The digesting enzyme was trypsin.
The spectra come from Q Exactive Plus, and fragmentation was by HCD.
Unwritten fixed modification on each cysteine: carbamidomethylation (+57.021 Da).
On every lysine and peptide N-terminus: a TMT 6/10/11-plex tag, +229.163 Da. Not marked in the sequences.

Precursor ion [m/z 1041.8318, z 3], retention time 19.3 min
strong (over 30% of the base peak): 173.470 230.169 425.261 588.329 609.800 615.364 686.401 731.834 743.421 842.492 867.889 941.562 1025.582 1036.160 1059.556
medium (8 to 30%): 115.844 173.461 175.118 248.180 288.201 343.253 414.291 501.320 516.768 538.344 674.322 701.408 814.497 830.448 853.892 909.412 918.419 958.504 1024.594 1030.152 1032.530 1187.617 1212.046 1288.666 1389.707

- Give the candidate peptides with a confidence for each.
  SRDPFAEADEDSGQTTQTQEYIHIR
Reliability: 99%

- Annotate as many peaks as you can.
  y1 at 175.118; whole tag at 230.169; y2 at 288.201; y3 at 425.261; b7(2+) at 516.768; y4 at 538.344; b3 at 588.329; b9(2+) at 609.800; b10(2+) at 674.322; y5 at 701.408; b11(2+) at 731.834; y6 at 830.448; b14(2+) at 867.889; b15-H2O(2+) at 909.412; b15(2+) at 918.419; y7 at 958.504; b7 at 1032.530; precursor-NH3(3+) at 1036.160; y8 at 1059.556; y9 at 1187.617; b20(2+) at 1212.046; y10 at 1288.666; y11 at 1389.707

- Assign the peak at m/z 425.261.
  The annotation at m/z 425.261 is y3, which stands for the last 3 residues (HIR), charge 1+.

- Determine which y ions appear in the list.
  y1, y2, y3, y4, y5, y6, y7, y8, y9, y10 and y11.

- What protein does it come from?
  SUI1 domain-containing protein (CTHT_0011990, G0S115, Chaetomium thermophilum), residues 12 to 36.

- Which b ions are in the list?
  b3, b7, b9, b10, b11, b14, b15 and b20.